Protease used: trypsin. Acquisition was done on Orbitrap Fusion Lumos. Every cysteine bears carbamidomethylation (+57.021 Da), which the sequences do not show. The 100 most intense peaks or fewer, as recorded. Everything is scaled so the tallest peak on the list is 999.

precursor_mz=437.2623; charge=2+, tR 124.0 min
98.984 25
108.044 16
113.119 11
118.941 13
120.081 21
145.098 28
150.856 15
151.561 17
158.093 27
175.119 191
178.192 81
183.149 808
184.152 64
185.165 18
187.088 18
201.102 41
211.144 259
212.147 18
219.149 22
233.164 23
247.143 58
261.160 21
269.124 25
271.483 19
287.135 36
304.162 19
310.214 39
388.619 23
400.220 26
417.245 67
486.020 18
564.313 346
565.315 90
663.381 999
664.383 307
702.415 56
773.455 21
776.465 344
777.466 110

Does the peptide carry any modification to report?
No.

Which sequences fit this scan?
PIVFIER, good or PLVFLER, speculative
Mass alone cannot separate the I and L versions.

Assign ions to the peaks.
120.081 = F immonium, 158.093 = y1-NH3, 175.119 = y1, 183.149 = a2, 184.152 = a2 13C, 211.144 = b2, 212.147 = b2 13C, 219.149 = int. VF-CO, 233.164 = int. FI-CO, 247.143 = int. VF, 261.160 = int. FI, 287.135 = y2-NH3, 304.162 = y2, 310.214 = b3, 400.220 = y3-NH3, 417.245 = y3, 564.313 = y4, 565.315 = y4 13C, 663.381 = y5, 664.383 = y5 13C, 776.465 = y6, 777.466 = y6 13C

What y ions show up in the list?
y1, y2, y3, y4, y5 and y6.

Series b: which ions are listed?
b2 and b3.